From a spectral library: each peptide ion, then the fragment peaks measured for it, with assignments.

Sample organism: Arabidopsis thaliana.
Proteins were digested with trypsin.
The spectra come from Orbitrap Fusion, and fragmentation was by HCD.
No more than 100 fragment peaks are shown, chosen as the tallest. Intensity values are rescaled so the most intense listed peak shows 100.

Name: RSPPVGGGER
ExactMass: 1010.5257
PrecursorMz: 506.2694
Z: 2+
ions:
- m_z: 81.33
  int: 4
- m_z: 81.91
  int: 3
- m_z: 102.05
  int: 5
  ann: "immonium E"
- m_z: 112.09
  int: 16
  ann: "immonium R-NH3"
- m_z: 126.56
  int: 5
- m_z: 126.57
  int: 5
- m_z: 128.94
  int: 4
- m_z: 140.08
  int: 5
- m_z: 157.11
  int: 34
  ann: "y1-H2O"
- m_z: 158.09
  int: 10
  ann: "y1-NH3"
- m_z: 159.84
  int: 3
- m_z: 167.08
  int: 3
  ann: "int. SP-H2O"
- m_z: 169.13
  int: 4
- m_z: 175.12
  int: 54
  ann: "y1"
- m_z: 181.63
  int: 12
- m_z: 185.09
  int: 6
  ann: "int. SP"
- m_z: 199.12
  int: 29
- m_z: 210.32
  int: 4
- m_z: 216.14
  int: 13
  ann: "a2"
- m_z: 227.11
  int: 18
  ann: "b2-NH3"
- m_z: 244.14
  int: 36
  ann: "b2"
- m_z: 287.14
  int: 5
  ann: "y2-NH3"
- m_z: 298.86
  int: 4
- m_z: 326.14
  int: 4
- m_z: 336.18
  int: 7
  ann: "y7++"
- m_z: 344.15
  int: 4
  ann: "y3-NH3"
- m_z: 384.70
  int: 39
  ann: "y8++"
- m_z: 388.36
  int: 4
- m_z: 440.19
  int: 5
- m_z: 458.20
  int: 9
  ann: "y5-NH3"
- m_z: 475.22
  int: 7
  ann: "y5"
- m_z: 482.26
  int: 6
- m_z: 485.26
  int: 7
- m_z: 488.75
  int: 8
- m_z: 491.26
  int: 29
- m_z: 497.26
  int: 55
  ann: "prec-H2O++"
- m_z: 497.76
  int: 100
  ann: "prec-NH3++"
- m_z: 509.32
  int: 9
  ann: "a5"
- m_z: 537.31
  int: 18
  ann: "b5"
- m_z: 574.29
  int: 5
  ann: "y6"
- m_z: 594.33
  int: 11
  ann: "b6"
- m_z: 651.36
  int: 9
  ann: "b7"
- m_z: 671.34
  int: 21
  ann: "y7"
- m_z: 708.37
  int: 15
  ann: "b8"
- m_z: 751.38
  int: 7
  ann: "y8-NH3"
- m_z: 768.40
  int: 77
  ann: "y8"
- m_z: 809.43
  int: 14
  ann: "a9"
- m_z: 836.44
  int: 4
- m_z: 837.42
  int: 34
  ann: "b9"
- m_z: 855.43
  int: 47
  ann: "y9"
- m_z: 952.48
  int: 15
ID confidence: 99%

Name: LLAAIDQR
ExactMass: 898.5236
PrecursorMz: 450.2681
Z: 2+
ions:
- m_z: 84.08
  int: 8
- m_z: 86.10
  int: 100
  ann: "immonium L/I"
- m_z: 115.09
  int: 3
- m_z: 120.08
  int: 26
- m_z: 129.10
  int: 11
- m_z: 130.09
  int: 5
- m_z: 136.08
  int: 19
- m_z: 143.12
  int: 3
- m_z: 147.11
  int: 8
- m_z: 157.13
  int: 7
  ann: "int. LA-CO"
- m_z: 158.09
  int: 3
  ann: "y1-NH3"
- m_z: 168.54
  int: 3
- m_z: 175.12
  int: 11
  ann: "y1"
- m_z: 181.63
  int: 8
- m_z: 185.13
  int: 3
  ann: "int. LA"
- m_z: 199.18
  int: 69
  ann: "a2"
- m_z: 218.15
  int: 6
- m_z: 227.18
  int: 26
  ann: "b2"
- m_z: 244.09
  int: 2
  ann: "int. DQ"
- m_z: 255.15
  int: 4
- m_z: 272.17
  int: 7
- m_z: 283.14
  int: 11
- m_z: 286.15
  int: 6
  ann: "y2-NH3"
- m_z: 298.21
  int: 6
  ann: "b3"
- m_z: 303.18
  int: 59
  ann: "y2"
- m_z: 320.05
  int: 4
- m_z: 329.18
  int: 4
- m_z: 355.13
  int: 7
- m_z: 363.67
  int: 3
- m_z: 365.17
  int: 3
- m_z: 372.18
  int: 3
- m_z: 383.13
  int: 3
- m_z: 383.18
  int: 4
- m_z: 385.25
  int: 4
- m_z: 401.17
  int: 3
  ann: "y3-NH3"
- m_z: 404.19
  int: 6
- m_z: 404.47
  int: 3
- m_z: 412.70
  int: 5
- m_z: 413.20
  int: 35
- m_z: 418.21
  int: 9
  ann: "y3"
- m_z: 419.20
  int: 9
- m_z: 426.21
  int: 3
- m_z: 428.21
  int: 14
- m_z: 435.21
  int: 7
- m_z: 441.22
  int: 9
- m_z: 443.29
  int: 3
- m_z: 467.60
  int: 3
- m_z: 472.29
  int: 7
- m_z: 531.29
  int: 11
  ann: "y4"
- m_z: 589.32
  int: 10
- m_z: 602.33
  int: 23
  ann: "y5"
- m_z: 673.36
  int: 70
  ann: "y6"
- m_z: 676.39
  int: 3
- m_z: 752.38
  int: 5
- m_z: 786.45
  int: 11
  ann: "y7"
ID confidence: 99%

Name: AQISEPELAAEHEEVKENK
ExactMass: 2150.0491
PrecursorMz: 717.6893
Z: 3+
ions:
- m_z: 108.39
  int: 8
- m_z: 129.10
  int: 8
  ann: "y1-H2O"
- m_z: 132.55
  int: 8
- m_z: 149.46
  int: 8
- m_z: 151.94
  int: 9
- m_z: 181.63
  int: 41
- m_z: 183.08
  int: 44
  ann: "b2-NH3"
- m_z: 200.10
  int: 99
  ann: "b2"
- m_z: 202.76
  int: 9
- m_z: 226.65
  int: 10
- m_z: 227.10
  int: 17
  ann: "int. EP"
- m_z: 261.16
  int: 22
  ann: "y2"
- m_z: 340.19
  int: 17
  ann: "int. PEL"
- m_z: 383.12
  int: 11
- m_z: 390.20
  int: 12
  ann: "y3"
- m_z: 458.24
  int: 14
- m_z: 488.38
  int: 11
- m_z: 695.30
  int: 16
- m_z: 811.91
  int: 100
  ann: "y14++"
- m_z: 875.46
  int: 18
  ann: "y7"
- m_z: 919.95
  int: 36
  ann: "y16++"
- m_z: 976.48
  int: 50
  ann: "y17++"
- m_z: 1012.50
  int: 18
  ann: "y8"
- m_z: 1141.55
  int: 15
  ann: "y9"
- m_z: 1212.58
  int: 24
  ann: "y10"
- m_z: 1283.63
  int: 26
  ann: "y11"
- m_z: 1622.78
  int: 17
  ann: "y14"
ID confidence: 99%